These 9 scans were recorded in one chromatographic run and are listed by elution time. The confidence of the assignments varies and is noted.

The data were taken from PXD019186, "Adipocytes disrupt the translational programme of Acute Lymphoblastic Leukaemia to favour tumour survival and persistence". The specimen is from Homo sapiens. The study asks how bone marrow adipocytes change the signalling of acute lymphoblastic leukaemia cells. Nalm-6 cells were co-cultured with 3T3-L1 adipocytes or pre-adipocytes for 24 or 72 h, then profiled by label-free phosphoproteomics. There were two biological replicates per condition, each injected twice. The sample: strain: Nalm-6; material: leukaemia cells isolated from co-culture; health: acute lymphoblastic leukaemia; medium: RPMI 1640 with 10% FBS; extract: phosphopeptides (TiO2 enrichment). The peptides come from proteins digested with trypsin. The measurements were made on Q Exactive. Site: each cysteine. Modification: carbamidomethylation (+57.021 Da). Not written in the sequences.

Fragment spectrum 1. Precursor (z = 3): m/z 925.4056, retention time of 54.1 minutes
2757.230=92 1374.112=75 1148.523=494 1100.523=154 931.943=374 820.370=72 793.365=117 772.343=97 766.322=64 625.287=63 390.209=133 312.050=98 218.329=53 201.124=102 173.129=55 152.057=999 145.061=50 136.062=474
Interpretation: LSSGDPSTS[Phospho]PSLSQTTPSKDTDDQSR
P(correct): 0.35
Also possible: LSSGDPS[Phospho]TSPSLSQTTPSKDTDDQSR 0.10; LSS[Phospho]GDPSTSPSLSQTTPSKDTDDQSR 0.10; anything else 0.45
Measured neutral mass: 2773.195 Da
Fragment matches (first sequence):
173.13  a2
201.12  b2
390.21  y3
625.29  y11(2+)
931.94  y17(2+)
1148.52  y10

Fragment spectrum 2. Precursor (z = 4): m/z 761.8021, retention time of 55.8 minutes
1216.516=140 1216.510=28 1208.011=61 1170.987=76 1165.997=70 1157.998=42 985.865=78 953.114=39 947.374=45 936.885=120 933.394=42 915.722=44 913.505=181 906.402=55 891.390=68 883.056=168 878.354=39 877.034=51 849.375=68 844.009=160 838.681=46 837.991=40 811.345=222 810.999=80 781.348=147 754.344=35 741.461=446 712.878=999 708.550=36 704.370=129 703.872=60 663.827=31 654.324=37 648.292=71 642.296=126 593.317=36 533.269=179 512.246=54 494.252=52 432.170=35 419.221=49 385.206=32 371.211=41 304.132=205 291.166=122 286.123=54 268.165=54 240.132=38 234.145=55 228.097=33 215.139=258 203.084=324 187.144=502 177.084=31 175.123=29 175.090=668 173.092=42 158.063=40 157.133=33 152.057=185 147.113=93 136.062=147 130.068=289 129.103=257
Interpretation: MATLTSGGEKPNKDLES[Phospho]CS[Phospho]DDDNQGSK
P(correct): 0.55
Also possible: MATLTS[Phospho]GGEKPNKDLESCS[Phospho]DDDNQGSK 0.10; MATLT[Phospho]SGGEKPNKDLESCS[Phospho]DDDNQGSK 0.10; MATLTS[Phospho]GGEKPNKDLES[Phospho]CSDDDNQGSK 0.05; anything else 0.20
Protein's organism: Homo sapiens
Measured neutral mass: 3043.179 Da
Fragment matches (first sequence):
129.10  y1-H2O
147.11  y1
175.09  a2
203.08  b2
234.15  y2
286.12  b3-H2O
291.17  y3
304.13  b3
419.22  y4
533.27  y5
648.29  y6
837.99  b22(3+)
878.35  y8
947.37  y9-H3PO4
985.87  y17-H3PO4(2+)

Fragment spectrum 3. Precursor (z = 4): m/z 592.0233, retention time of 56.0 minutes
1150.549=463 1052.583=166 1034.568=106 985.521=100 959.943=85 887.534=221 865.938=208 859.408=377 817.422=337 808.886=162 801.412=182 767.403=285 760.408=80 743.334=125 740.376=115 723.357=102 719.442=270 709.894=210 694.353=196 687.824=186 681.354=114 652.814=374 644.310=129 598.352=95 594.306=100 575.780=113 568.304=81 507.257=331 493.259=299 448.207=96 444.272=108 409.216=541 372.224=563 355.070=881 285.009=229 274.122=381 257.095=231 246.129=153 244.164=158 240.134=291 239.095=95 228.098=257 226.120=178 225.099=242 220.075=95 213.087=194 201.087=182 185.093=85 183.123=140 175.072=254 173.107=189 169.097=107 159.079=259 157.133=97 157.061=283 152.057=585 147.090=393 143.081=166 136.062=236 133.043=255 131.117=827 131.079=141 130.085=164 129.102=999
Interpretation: LCSSAETLESHPDIGKST[Phospho]PQK
P(correct): 0.60
Also possible: LCSSAETLESHPDIGKS[Phospho]TPQK 0.30
Protein's organism: Homo sapiens
Measured neutral mass: 2364.064 Da
Fragment matches (first sequence):
129.10  y1-H2O
130.09  y1-NH3
133.04  immonium C(cam)
246.13  a2
274.12  b2
372.22  y3
575.78  y10(2+)
644.31  y11(2+)
687.82  y12(2+)
743.33  y13-H2O(2+)
808.89  y14(2+)
859.41  y15(2+)
1052.58  y10-H3PO4
1150.55  y10

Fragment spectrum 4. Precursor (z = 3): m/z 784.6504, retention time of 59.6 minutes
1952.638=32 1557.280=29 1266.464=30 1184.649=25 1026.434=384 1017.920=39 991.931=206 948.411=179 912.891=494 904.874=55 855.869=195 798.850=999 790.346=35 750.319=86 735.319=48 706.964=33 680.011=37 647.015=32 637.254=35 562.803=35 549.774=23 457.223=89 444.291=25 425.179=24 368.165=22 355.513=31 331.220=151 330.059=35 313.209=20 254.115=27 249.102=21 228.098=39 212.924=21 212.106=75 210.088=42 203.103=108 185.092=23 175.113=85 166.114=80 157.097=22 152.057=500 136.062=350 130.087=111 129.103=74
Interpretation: TTS[Phospho]SANNPNLMYQDECDRR
P(correct): 0.95
Also possible: -
Mods: phosphorylation on S3
Formula: C89H143N30O39PS2
Calculated mass: 2350.9308 Da
Error: -0.6 ppm
Explained intensity: 60%
Protein's organism: Homo sapiens
Measured neutral mass: 2350.929 Da
Order taken from the database: N9-D14, E15-D17
Fragment matches:
166.11  y2(2+)
185.09  b2-H2O
203.10  b2
313.21  y2-H2O
331.22  y2
368.17  y5(2+)
735.32  y5
750.32  y11(2+)
798.85  y12(2+)
855.87  y13(2+)
912.89  y14(2+)
948.41  y15(2+)
991.93  y16(2+)
1026.43  y17-H3PO4(2+)

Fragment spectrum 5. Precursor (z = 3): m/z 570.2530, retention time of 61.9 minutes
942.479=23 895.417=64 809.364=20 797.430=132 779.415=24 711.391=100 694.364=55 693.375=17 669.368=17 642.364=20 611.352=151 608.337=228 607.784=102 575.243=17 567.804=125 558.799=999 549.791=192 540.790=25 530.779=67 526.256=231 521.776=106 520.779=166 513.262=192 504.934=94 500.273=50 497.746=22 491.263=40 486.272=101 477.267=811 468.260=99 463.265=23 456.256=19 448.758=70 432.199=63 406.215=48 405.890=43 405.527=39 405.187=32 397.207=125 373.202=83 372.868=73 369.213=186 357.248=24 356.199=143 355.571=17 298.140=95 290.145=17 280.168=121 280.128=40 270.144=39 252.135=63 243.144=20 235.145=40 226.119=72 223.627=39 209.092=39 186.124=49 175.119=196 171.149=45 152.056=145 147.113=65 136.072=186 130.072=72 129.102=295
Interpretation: [Gln->pyro-Glu]-QSVVYGGKS[Phospho]T[Phospho]IRDR
P(correct): 0.99
Also possible: -
Mods: cyclisation to pyroglutamate on the N-terminus, phosphorylation on S9 and phosphorylation on T10
Formula: C66H111N21O28P2
Calculated mass: 1707.7383 Da
Error: -0.6 ppm
Explained intensity: 19%
Protein's organism: Homo sapiens
Measured neutral mass: 1707.737 Da
Order taken from the database: Q1-V3, G6-T10
Fragment matches:
175.12  y1
223.63  y3(2+)
270.14  a3
280.13  b3-H2O
280.17  y4(2+)
290.15  y2
298.14  b3
369.21  a4
397.21  b4
405.19  y6-H3PO4(2+)
497.75  y8-H3PO4(2+)
526.26  y9-H3PO4(2+)
575.24  y9(2+)
607.78  y10-H3PO4(2+)
642.36  y5-H3PO4
809.36  y6-H3PO4

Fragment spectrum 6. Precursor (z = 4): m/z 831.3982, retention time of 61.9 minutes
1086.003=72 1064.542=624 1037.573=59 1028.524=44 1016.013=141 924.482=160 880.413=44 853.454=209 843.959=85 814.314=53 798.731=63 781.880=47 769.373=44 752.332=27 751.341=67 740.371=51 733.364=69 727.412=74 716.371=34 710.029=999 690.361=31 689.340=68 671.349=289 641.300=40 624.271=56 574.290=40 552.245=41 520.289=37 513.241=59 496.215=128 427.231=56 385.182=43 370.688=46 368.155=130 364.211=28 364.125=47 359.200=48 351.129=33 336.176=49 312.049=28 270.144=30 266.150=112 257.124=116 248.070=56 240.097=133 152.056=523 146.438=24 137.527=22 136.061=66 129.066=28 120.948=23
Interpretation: QQQQQQQQQQQQQQHSAVLALS[Phospho]PSQSPR
P(correct): 0.90
Also possible: -
Mods: phosphorylation on S22
Formula: C132H217N48O51P
Calculated mass: 3321.5600 Da
Error: +1.1 ppm
Explained intensity: 35%
Protein's organism: Homo sapiens
Measured neutral mass: 3321.564 Da
Order taken from the database: Q6-S22, S24-Q25, S26-R28
Fragment matches:
240.10  b2-NH3
257.12  b2
336.18  y6(2+)
359.20  y3
368.16  b3-NH3
370.69  y7-H3PO4(2+)
385.18  b3
427.23  y8-H3PO4(2+)
496.22  b4-NH3
513.24  b4
574.29  y5
624.27  b5-NH3
641.30  b5
671.35  y6
740.37  y7-H3PO4
751.34  b6-H2O
752.33  b6-NH3
853.45  y8-H3PO4
924.48  y9-H3PO4
1037.57  y10-H3PO4
1086.00  b18-NH3(2+)

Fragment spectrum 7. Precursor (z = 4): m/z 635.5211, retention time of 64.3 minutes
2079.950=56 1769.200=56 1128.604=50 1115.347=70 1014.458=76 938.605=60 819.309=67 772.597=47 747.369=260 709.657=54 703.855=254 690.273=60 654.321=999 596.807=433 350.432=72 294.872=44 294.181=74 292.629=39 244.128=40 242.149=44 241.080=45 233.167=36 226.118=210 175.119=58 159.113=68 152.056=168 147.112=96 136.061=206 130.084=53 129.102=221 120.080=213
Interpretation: DKS[Phospho]FDDEESVDGNRPSSAASAFK
P(correct): 0.90
Also possible: -
Mods: phosphorylation on S3
Formula: C102H156N29O45P
Calculated mass: 2538.0548 Da
Error: +0.2 ppm
Explained intensity: 72%
Protein's organism: Homo sapiens
Measured neutral mass: 2538.055 Da
Order taken from the database: D1-K2, S3-E8, G12-A21
Fragment matches:
120.08  immonium F
129.10  y1-H2O
130.08  y1-NH3
147.11  y1
226.12  b2-H2O
244.13  b2
294.18  y2
596.81  y12(2+)
654.32  y13(2+)
690.27  b6-H3PO4
703.86  y14(2+)
747.37  y15(2+)
819.31  b7-H3PO4
1115.35  b9-H2O

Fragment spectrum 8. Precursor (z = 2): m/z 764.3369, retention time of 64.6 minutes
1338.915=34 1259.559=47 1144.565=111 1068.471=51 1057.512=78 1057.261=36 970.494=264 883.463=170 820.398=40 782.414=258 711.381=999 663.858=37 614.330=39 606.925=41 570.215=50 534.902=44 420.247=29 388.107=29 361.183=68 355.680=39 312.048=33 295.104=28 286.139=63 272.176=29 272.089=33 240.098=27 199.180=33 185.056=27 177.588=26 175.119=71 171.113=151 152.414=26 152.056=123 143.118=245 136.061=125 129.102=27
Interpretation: GLDSSSTAPS[Phospho]ALGER
P(correct): 0.99
Also possible: -
Mods: phosphorylation on S10
Formula: C58H99N18O28P
Calculated mass: 1526.6614 Da
Error: -1.4 ppm
Explained intensity: 71%
Protein's organism: Homo sapiens
Measured neutral mass: 1526.659 Da
Order taken from the database: G1-L2, S6-L12, G13-E14
Fragment matches:
143.12  a2
171.11  b2
175.12  y1
286.14  b3
361.18  y3
614.33  y6-H3PO4
711.38  y7-H3PO4
782.41  y8-H3PO4
883.46  y9-H3PO4
970.49  y10-H3PO4
1068.47  y10
1144.57  y12-H3PO4

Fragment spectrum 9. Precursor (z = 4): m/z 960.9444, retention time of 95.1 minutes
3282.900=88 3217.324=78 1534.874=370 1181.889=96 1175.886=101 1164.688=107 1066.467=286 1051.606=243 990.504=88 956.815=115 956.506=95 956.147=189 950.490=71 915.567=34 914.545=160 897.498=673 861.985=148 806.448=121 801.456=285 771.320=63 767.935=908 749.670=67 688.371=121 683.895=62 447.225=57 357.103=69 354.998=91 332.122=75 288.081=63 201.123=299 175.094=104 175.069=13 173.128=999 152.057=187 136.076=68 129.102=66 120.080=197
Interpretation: TVSSDGCST[Phospho]PSREEGGCSLASTPATTLHLLQLSGQR
P(correct): 0.30
Also possible: TVS[Phospho]SDGCSTPSREEGGCSLASTPATTLHLLQLSGQR 0.15; TVSS[Phospho]DGCSTPSREEGGCSLASTPATTLHLLQLSGQR 0.15; TVSSDGCS[Phospho]TPSREEGGCSLASTPATTLHLLQLSGQR 0.15; anything else 0.25
Measured neutral mass: 3839.748 Da
Fragment matches (first sequence):
173.13  a2
201.12  b2
447.23  y4
683.90  y12(2+)
688.37  y6
767.94  y14(2+)
801.46  y7
861.99  y16(2+)
897.50  y17(2+)
914.55  y8
956.15  y27(3+)
1051.61  y9
1164.69  y10
1534.87  y14